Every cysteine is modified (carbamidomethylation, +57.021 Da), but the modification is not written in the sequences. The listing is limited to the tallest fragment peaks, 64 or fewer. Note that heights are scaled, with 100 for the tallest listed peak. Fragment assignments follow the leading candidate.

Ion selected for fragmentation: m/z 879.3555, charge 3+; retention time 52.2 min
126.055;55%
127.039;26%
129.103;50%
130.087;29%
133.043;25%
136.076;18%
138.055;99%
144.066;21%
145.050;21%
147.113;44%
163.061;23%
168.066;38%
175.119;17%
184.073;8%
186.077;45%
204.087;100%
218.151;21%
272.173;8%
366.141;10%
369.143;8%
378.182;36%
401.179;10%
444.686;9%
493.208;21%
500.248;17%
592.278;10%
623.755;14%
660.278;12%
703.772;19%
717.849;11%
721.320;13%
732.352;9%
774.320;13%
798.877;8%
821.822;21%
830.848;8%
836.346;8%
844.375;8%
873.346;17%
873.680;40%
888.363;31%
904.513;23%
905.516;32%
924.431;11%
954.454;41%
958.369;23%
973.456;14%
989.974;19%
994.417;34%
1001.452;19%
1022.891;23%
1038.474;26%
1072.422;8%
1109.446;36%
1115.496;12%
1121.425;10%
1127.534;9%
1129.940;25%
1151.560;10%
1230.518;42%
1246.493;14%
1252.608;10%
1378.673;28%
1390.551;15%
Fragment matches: 129.10 y_1-H2O+, 147.11 y_1+, 1230.52 b_10+, 873.68 prec-NH3+++, 1109.45 y_10+, 378.18 y_3+, 994.42 y_9+, 888.36 b_7+, 130.09 y_1-NH3+, 133.04 immonium C(cam), 1129.94 b_19++, 1022.89 b_17++, 958.37 b_16++, 218.15 y_2+, 821.82 b_13++, 493.21 y_4+, 703.77 y_12++, 1001.45 b_8+, 873.35 prec-H2O+++, 500.25 b_4+, 1390.55 b_11+, 623.76 y_11++, 1246.49 y_11+, 973.46 a_8+, 721.32 y_6+, 774.32 b_6+, 1115.50 b_9+, 660.28 b_5+, 401.18 b_3+, 592.28 y_5+, 1121.43 b_19-NH3++, 444.69 b_7++, 836.35 y_7+, 1072.42 b_18++
Interpretation: RDEVCNNINDCHDGTDEVDCAK
Reliability: 99%
Runners-up: n/a
Modified residues: only the fixed ones | Chemical formula: C100H158N34O44S3 | Monoisotopic mass: 2635.0333 Da | Precursor mass error: +4.3 ppm | Matched intensity: 50% | Bond coverage: 18 of 21 | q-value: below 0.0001 | Order not shown by the fragments: R1-E3, G14-T15

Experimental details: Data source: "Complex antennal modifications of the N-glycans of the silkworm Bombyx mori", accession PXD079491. organism=Bombyx mori. The study characterises the N-glycome and N-glycoproteome of the silkworm Bombyx mori larvae and pupae, including virus-susceptible and virus-resistant strains, and finds glucuronylated and phosphorylcholine-modified glycans. The deposited run is a HILIC-enriched tryptic glycopeptide sample used to identify which proteins carry these glycans. Sample details: extract: HILIC glycopeptide enrichment, trypsin in-solution digest. The peptides result from digestion with trypsin. Instrument and fragmentation method: Q Exactive HF, HCD.